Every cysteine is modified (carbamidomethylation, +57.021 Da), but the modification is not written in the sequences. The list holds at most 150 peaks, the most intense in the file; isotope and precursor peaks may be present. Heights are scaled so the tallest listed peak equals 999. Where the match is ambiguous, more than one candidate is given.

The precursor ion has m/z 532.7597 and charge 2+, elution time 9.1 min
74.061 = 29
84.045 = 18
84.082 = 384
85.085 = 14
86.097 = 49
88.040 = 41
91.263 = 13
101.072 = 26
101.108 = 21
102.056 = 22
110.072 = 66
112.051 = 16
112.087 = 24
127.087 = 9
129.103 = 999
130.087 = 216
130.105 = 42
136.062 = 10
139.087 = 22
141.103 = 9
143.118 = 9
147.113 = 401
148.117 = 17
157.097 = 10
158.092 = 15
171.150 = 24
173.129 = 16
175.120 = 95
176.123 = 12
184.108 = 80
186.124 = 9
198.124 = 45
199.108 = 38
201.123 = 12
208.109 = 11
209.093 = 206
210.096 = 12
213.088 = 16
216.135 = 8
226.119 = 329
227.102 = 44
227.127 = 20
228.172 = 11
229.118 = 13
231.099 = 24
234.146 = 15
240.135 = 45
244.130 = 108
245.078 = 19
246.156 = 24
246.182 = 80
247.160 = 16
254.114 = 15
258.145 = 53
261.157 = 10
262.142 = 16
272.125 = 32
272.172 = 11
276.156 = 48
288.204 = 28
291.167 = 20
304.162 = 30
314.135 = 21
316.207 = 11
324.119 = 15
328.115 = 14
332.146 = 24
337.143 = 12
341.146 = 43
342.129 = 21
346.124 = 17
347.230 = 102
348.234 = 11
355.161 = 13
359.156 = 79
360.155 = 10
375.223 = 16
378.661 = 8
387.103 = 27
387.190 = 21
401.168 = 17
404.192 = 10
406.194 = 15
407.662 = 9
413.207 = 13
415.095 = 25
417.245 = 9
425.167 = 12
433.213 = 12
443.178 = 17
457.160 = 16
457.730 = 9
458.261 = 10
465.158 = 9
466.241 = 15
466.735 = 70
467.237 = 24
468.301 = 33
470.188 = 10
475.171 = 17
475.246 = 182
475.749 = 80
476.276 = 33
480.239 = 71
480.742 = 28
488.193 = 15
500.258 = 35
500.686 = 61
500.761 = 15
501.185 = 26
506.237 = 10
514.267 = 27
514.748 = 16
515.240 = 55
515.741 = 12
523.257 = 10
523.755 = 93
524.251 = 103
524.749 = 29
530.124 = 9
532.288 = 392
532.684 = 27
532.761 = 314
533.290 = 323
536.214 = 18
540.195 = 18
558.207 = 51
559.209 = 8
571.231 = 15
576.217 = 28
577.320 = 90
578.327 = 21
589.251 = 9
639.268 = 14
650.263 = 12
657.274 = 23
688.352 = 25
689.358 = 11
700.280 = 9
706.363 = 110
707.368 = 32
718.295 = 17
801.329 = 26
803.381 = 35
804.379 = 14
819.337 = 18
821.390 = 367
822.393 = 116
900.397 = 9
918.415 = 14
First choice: DKDETETVK
Est. probability: 99%
Modified residues: none | Error: +1.4 ppm | From protein: Pericentriolar material 1 protein (PCM1, Q15154) | Species: Homo sapiens | Neutral mass: 1063.505 Da | Order not shown by the fragments: none
Ion assignments: 147.113 y1+, 246.182 y2+, 347.230 y3+, 476.276 y4+, 577.320 y5+, 706.363 y6+, 821.390 y7+, 475.246 y8++, 244.130 b2+, 359.156 b3+, 589.251 b5+, 718.295 b6+, 819.337 b7+, 918.415 b8+, 129.103 y1-H2O+, 130.087 y1-NH3+, 228.172 y2-H2O+, 458.261 y4-H2O+, 688.352 y6-H2O+, 803.381 y7-H2O+, 466.241 y8-H2O++, 466.735 y8-NH3++, 226.119 b2-H2O+, 227.102 b2-NH3+, 341.146 b3-H2O+, 342.129 b3-NH3+, 470.188 b4-H2O+, 700.280 b6-H2O+, 801.329 b7-H2O+, 401.168 b7-H2O++, 900.397 b8-H2O+, 88.040 a1+, 216.135 a2+, 523.755 parent-H2O++, 524.251 parent-NH3++, 532.761 parent++, 173.129 int(TV-CO), 201.123 int(TV), 213.088 int(ET-H2O), 231.099 int(ET), 245.078 int(DE), 314.135 int(TET-H2O), 328.115 int(DET-H2O), 332.146 int(TET), 346.124 int(DET), 475.171 int(DETE), 74.061 Imm-T, 84.045 Imm-E-H2O, 84.082 Imm-K-NH3, 101.108 Imm-K, 102.056 Imm-E, 85.085 Imm-K-NH3 isotope, 130.105 y1-H2O+ isotope, 148.117 y1+ isotope, 348.234 y3+ isotope, 467.237 y8-NH3++ isotope, 475.749 y8++ isotope, 524.749 parent-NH3++ isotope, 578.327 y5+ isotope, 689.358 y6-H2O+ isotope, 707.368 y6+ isotope, 804.379 y7-H2O+ isotope, 822.393 y7+ isotope

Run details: Sample source (organism): Homo sapiens. The study maps proteins released by human myeloid cells undergoing TNF-induced apoptosis or necroptosis using label-free proteomics in time-course experiments. These runs are total proteomes of cells treated with vehicle, a caspase inhibitor, or TNF plus a SMAC mimetic for 1 to 7 hours. The sample: treatment: vehicle (DMSO); time: 7 h; method: label-free. The proteins underwent trypsin digestion. Peptide fragmentation: HCD.